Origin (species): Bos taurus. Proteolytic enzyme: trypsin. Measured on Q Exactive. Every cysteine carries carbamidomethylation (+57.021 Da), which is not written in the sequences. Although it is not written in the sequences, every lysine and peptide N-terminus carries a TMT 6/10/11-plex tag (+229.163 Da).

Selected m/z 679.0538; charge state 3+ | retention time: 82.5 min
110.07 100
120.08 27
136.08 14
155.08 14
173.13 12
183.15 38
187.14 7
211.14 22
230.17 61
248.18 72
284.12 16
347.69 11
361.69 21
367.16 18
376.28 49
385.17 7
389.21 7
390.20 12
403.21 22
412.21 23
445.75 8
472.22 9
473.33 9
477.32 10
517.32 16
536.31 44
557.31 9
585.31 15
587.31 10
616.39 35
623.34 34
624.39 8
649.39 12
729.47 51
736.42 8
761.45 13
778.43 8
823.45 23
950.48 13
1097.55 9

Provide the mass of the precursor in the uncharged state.
2034.140 Da, found by subtracting 1.00728 from the m/z and multiplying the difference by 3.

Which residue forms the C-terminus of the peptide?
Lysine, K.

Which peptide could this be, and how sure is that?
* SLSVIPGETVSISCK [99%]

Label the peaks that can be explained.
  230.17 tag ion
  284.12 internal PGE
  376.28 y1
  385.17 internal PGET
  517.32 b3
  536.31 y2
  616.39 b4
  623.34 y3
  729.47 b5
  736.42 y4
  823.45 y5

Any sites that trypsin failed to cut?
None present.

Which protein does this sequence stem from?
Ig-like domain-containing protein (F1MH40), residues 10 to 24; number of other genes with the same peptide: 3.

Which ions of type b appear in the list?
b3, b4 and b5.

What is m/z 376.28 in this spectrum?
Peak m/z 376.28 -> y1: the last residue (K), charge 1+.